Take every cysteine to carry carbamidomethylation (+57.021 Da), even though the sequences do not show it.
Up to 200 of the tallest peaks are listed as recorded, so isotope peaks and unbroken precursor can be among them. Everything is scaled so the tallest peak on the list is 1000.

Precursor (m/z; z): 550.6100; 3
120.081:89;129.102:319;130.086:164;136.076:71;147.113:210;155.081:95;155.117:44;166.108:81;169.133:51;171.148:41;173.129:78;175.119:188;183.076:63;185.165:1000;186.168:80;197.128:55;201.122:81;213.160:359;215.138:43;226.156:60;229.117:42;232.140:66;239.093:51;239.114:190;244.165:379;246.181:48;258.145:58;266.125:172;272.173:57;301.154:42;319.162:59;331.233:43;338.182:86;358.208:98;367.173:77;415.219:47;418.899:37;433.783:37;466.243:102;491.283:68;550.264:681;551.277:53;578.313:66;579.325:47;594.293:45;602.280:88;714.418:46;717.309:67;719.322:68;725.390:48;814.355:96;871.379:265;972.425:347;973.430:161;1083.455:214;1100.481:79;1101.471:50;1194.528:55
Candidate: VLVTHQTGPDEDNPK (99%)
Formula: C70H112N20O26
Monoisotopic mass: 1648.8057 Da
Mass error: +1.5 ppm
Intensity explained: 66%
Cleavages seen: 10 of 14
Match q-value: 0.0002
Protein's organism: Mus musculus
Stretches of unproven order: V1-L2, V3-H5, E11-D12
Assignments: 129.102 (y(1)-H2O) | 130.086 (y(1)-NH3) | 147.113 (y(1)) | 155.081 (internal GP) | 173.129 (internal VT-CO) | 185.165 (a(2)) | 186.168 (a(2) isotope) | 201.122 (internal VT) | 213.160 (b(2)) | 226.156 (y(2)-H2O) | 239.114 (internal TH) | 244.165 (y(2)) | 266.125 (internal HQ) | 338.182 (internal VTH) | 358.208 (y(3)) | 367.173 (internal THQ) | 466.243 (internal VTHQ) | 602.280 (y(5)) | 717.309 (y(6)) | 814.355 (y(7)) | 871.379 (y(8)) | 972.425 (y(9)) | 973.430 (y(9) isotope) | 1083.455 (y(10)-NH3) | 1100.481 (y(10))

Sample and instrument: Species of origin: Mus musculus. Sample details: material: whole brain lysate immunoprecipitate; treatment: anti-Gαo IP, GTPγS; dose: 100 µM nucleotide; extract: gel plug in-gel tryptic digest. enzyme=trypsin. Setup: Q Exactive Plus, HCD.